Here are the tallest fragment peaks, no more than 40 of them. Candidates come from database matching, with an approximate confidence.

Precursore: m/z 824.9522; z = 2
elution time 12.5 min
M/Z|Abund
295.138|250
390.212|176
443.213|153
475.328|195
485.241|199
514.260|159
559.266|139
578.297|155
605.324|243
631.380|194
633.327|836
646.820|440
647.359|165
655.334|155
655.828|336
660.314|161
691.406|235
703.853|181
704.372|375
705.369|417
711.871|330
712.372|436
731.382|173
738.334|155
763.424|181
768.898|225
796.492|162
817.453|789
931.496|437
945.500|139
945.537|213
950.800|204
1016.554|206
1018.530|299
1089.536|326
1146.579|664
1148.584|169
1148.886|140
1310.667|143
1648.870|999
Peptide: LSTSPFALNLTM(ox)LPK (highly likely)
Modified residues: oxidation on M12
Calculated mass: 1647.8906 Da
Precursor error: -0.4 ppm
Matched intensity: 25%
Cleavages seen: 5 of 14
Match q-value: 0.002
Measured neutral mass: 1647.890 Da
Fragment matches: 633.327 b6, 817.453 b8, 931.496 b9, 704.372 b7, 605.324 y5, 945.537 y8

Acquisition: The proteins had been digested by trypsin.